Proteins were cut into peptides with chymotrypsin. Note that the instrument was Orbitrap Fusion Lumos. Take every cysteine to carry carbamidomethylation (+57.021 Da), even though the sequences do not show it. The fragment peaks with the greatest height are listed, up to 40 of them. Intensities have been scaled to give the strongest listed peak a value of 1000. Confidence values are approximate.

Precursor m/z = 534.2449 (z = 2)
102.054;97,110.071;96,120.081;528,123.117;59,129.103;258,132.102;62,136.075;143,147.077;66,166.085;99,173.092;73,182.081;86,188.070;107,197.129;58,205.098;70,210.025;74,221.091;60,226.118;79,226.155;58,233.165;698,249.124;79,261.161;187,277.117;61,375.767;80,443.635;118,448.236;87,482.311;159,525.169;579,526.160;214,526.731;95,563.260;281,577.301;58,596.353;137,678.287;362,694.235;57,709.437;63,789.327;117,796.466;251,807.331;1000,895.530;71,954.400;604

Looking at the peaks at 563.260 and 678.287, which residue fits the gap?
gap=115.027; residue=aspartate (D); residue mass=115.027

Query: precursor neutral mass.
With 1.00728 as the proton mass, (m/z − 1.00728) × 2 = 1066.475 Da.

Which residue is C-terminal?
That is leucine or isoleucine (L/I).

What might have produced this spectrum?
IFEDDRCL, near certain

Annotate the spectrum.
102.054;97 immonium E,110.071;96 ?,120.081;528 immonium F,123.117;59 ?,129.103;258 ?,132.102;62 y1,136.075;143 ?,147.077;66 ?,166.085;99 ?,173.092;73 ?,182.081;86 ?,188.070;107 ?,197.129;58 ?,205.098;70 ?,210.025;74 ?,221.091;60 ?,226.118;79 ?,226.155;58 ?,233.165;698 a2,249.124;79 internal-FE-CO,261.161;187 b2,277.117;61 internal-FE,375.767;80 ?,443.635;118 ?,448.236;87 y3,482.311;159 ?,525.169;579 ?,526.160;214 ?,526.731;95 ?,563.260;281 y4,577.301;58 ?,596.353;137 ?,678.287;362 y5,694.235;57 ?,709.437;63 ?,789.327;117 y6-H2O,796.466;251 ?,807.331;1000 y6,895.530;71 ?,954.400;604 y7

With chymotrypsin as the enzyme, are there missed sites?
1 found, after F2.

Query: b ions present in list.
b2.

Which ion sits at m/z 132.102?
m/z 132.102 is identified as y1, representing the last residue (L), charge 1+.

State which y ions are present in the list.
y1, y3, y4, y5, y6 and y7.